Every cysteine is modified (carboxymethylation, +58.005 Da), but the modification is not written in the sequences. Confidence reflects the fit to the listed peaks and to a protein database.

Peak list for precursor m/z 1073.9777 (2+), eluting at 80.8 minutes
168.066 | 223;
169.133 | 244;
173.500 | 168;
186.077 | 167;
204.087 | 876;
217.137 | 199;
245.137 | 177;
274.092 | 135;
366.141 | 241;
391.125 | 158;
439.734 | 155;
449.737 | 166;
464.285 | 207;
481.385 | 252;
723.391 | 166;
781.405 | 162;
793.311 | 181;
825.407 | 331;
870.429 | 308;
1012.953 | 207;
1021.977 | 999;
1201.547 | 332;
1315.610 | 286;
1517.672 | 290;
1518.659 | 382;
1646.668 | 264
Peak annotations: y4 = 464.285, y7 +NYE = 870.429, y10 +GCI = 1201.547, y11 +N = 1315.610, y13 +DS = 1517.672, y14 +E = 1646.668, b2 +LM = 245.137, a2 = 217.137
Sequences that fit:
1. LMAGQEDSNGCINYEAFVK: strong
Mods: only the fixed ones
Calculated monoisotopic mass: 2145.9347 Da
Explained intensity: 28%
Bonds covered: 7 of 18
Order not fixed by the main ion series: L1-M2, A3-Q5, D7-S8, G10-I12, N13-E15, A16-K19

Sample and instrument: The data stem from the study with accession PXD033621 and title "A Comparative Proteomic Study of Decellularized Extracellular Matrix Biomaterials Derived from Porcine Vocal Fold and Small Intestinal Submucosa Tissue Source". The sample was prepared from Sus scrofa. Recorded for this sample: material: vocal fold; treatment: decellularized. The digestion used trypsin. The instrument used was Orbitrap Fusion.